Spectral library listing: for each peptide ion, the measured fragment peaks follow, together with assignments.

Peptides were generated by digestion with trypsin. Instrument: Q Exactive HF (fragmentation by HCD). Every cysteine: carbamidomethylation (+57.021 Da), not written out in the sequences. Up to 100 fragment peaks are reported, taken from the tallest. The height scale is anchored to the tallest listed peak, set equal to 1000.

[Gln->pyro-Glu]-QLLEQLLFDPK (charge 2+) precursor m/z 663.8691
120.081: 149 imm(F)
129.066: 54
129.102: 135 y1-H2O
130.086: 37 y1-NH3
136.076: 61
143.118: 17
147.076: 22
147.113: 115 y1
157.097: 12
159.091: 18
161.074: 12
169.098: 10
169.133: 15
173.129: 13
175.119: 23
183.149: 20
187.144: 24
197.129: 75 a2
199.181: 43
201.124: 18
209.129: 10
211.144: 14
212.103: 14
214.155: 31 internal QL-CO
215.139: 62 internal LE-CO
217.134: 22
225.123: 23 b2
226.155: 111 y2-H2O
227.180: 32
229.117: 12
233.165: 15 internal LF-CO
240.098: 105 internal EQ-H2O
242.150: 55 internal QL
243.134: 193 internal LE
244.166: 1000 y2
245.136: 16
258.109: 103 internal EQ
261.122: 11
261.159: 13 internal LF
310.213: 52 a3
325.188: 14
326.168: 11
334.177: 10
338.208: 168 b3
353.182: 63 internal LEQ-H2O
355.236: 24 internal QLL
362.204: 50
363.207: 62
371.193: 96 internal LEQ
379.195: 12
380.200: 21
439.261: 17
466.272: 21
467.251: 100 b4
484.278: 38 internal LLEQ
486.295: 10
492.286: 11
493.286: 18
509.271: 47
510.275: 73
595.309: 55 b5
597.308: 14
602.331: 18
603.337: 27
619.334: 12
620.341: 20
621.349: 31
622.356: 71
623.359: 108
666.347: 95
708.395: 50 b6
735.440: 46
736.444: 110
846.482: 25
847.483: 36
863.502: 21
864.502: 65
958.504: 16
975.538: 15
992.539: 13
993.542: 48
Conf.: very high, 99%

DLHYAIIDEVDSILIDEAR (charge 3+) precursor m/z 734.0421
120.081: 271
129.102: 145
130.086: 38
136.076: 241 imm(Y)
143.118: 43
147.113: 70
155.118: 26
157.133: 48 internal AI-CO
158.092: 48 y1-NH3
159.090: 52
169.134: 37
171.113: 44
173.128: 115
175.119: 216 y1
183.113: 68
183.149: 69
185.057: 37 internal DS-H2O
185.129: 32 internal AI
185.164: 32
187.109: 25 internal VD-CO
187.144: 61
197.128: 44
199.181: 122 internal II-CO
200.139: 57
201.123: 131 a2
203.066: 52 internal DS
211.107: 29 b2-H2O
211.144: 50
213.160: 28
215.104: 46 internal VD
215.138: 52
216.099: 22
217.081: 66 internal DE-CO
217.135: 38
221.128: 39
227.176: 71 internal II
228.134: 43
229.117: 140 b2
235.106: 24 internal YA
243.133: 27
244.093: 26
245.077: 249 internal DE
245.124: 30
246.156: 262 y2
249.122: 26
249.158: 24
261.159: 24
270.143: 26
284.125: 60 internal VDS-H2O
298.141: 65
302.132: 24 internal VDS
316.154: 39
326.132: 31 internal DEV-H2O
342.205: 35 internal IID
344.146: 48 internal DEV
348.161: 26
357.184: 37 b6²⁺
358.161: 70 internal IDE
360.153: 27
366.178: 218 b3
375.199: 272 y3
471.245: 33 b8²⁺
473.187: 26
485.250: 39 internal LHYA
489.233: 26
490.226: 324 y4
501.246: 29 a4
513.247: 22
529.240: 165 b4
572.274: 35
586.284: 25 y5-NH3
598.338: 26
600.278: 427 b5
603.310: 673 y5
685.367: 62 a6
699.371: 29 y6-NH3
713.362: 558 b6
716.395: 1000 y6
798.456: 24 a7
826.447: 247 b7
828.440: 26
829.485: 159 y7
831.466: 30
834.447: 40
842.407: 25
916.510: 211 y8
941.473: 270 b8
947.537: 38
957.432: 35
1011.533: 27
1013.529: 52 y9-H2O
1031.537: 356 y9
1042.524: 40 a9
1052.521: 24
1070.515: 379 b9
1130.604: 42 y10
1169.576: 67 b10
1284.609: 44 b11
1353.631: 122 b12-H2O
1371.657: 55
Conf.: very high, 99%